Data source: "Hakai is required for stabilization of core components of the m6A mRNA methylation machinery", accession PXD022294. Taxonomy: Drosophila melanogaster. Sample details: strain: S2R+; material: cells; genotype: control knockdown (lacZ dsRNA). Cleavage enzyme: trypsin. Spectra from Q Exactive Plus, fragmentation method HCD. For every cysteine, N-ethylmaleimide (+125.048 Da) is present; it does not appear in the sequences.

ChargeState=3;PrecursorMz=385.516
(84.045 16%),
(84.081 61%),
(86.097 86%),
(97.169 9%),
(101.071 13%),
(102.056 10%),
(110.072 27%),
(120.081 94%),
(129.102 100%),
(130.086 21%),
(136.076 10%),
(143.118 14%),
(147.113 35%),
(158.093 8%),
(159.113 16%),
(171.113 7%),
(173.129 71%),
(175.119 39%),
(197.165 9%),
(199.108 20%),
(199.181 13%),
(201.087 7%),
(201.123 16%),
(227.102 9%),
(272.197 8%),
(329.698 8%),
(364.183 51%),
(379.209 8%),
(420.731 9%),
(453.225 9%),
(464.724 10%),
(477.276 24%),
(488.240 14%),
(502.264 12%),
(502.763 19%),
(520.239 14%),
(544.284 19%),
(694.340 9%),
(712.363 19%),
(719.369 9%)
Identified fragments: none
Candidate: no peptide assigned
Measured neutral mass: 1153.526 Da